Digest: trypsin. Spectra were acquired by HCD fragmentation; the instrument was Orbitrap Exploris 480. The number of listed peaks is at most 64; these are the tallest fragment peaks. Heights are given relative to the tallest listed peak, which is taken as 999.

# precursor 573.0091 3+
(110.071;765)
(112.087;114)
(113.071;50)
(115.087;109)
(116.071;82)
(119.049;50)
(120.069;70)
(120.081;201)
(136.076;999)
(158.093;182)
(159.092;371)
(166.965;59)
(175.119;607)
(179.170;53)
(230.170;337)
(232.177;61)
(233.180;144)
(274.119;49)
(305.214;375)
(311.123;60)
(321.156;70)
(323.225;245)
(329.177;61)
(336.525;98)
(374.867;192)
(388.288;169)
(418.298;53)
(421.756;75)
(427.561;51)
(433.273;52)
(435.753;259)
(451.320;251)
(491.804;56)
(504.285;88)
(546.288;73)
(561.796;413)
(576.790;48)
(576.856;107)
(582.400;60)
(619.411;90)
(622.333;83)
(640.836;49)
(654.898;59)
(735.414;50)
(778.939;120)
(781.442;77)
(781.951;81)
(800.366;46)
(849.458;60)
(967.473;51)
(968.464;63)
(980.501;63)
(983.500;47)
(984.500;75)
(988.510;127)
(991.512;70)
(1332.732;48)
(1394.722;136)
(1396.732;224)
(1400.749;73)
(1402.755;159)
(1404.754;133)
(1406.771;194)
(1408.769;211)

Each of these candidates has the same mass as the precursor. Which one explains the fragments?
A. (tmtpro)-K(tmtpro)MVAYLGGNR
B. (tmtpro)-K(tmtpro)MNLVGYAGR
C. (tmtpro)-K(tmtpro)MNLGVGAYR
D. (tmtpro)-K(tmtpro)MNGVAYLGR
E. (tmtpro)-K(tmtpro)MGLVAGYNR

C fits best. Looking at matched b and y ions, we get 3 for A, 6 for B, 8 for C, 5 for D and 3 for E.

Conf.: 0.99
Fragment matches: 112.087 = imm(R-NH3), 136.076 = imm(Y), 158.093 = y1-NH3, 175.119 = y1, 305.214 = tag ion, 321.156 = y2-NH3, 491.804 = b3++, 576.856 = b5++, 622.333 = y6, 654.898 = b7++, 735.414 = y7, 849.458 = y8, 980.501 = y9